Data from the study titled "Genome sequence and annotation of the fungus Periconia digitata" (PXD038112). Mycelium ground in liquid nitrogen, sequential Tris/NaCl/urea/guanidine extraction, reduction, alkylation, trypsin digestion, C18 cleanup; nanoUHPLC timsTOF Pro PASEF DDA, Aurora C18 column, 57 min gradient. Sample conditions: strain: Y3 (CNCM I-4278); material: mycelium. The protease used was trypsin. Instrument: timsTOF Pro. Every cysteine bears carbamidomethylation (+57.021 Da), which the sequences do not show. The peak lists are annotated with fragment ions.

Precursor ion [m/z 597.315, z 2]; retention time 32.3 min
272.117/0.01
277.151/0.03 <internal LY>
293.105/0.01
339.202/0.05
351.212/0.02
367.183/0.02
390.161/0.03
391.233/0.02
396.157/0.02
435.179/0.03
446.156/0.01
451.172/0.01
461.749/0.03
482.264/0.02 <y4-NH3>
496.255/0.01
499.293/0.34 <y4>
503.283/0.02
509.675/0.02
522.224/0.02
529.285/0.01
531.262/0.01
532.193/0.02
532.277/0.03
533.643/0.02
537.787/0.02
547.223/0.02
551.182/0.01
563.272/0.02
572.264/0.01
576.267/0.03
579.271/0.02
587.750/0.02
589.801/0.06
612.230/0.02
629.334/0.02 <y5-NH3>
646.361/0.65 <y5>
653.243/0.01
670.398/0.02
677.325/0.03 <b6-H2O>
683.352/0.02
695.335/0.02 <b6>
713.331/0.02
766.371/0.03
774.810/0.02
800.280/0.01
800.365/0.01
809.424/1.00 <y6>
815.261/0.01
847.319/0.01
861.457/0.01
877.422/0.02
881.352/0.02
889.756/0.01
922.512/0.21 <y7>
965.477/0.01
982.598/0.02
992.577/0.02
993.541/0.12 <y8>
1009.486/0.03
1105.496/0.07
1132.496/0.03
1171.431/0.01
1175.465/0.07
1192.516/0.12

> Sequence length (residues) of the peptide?
10 residues in total.

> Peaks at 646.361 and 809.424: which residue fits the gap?
The spacing comes out at 163.063. That corresponds to tyrosine (Y), residue mass 163.063.

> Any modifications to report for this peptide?
Nope.

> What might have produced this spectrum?
EAALYFPNLR
How sure: confident, 99%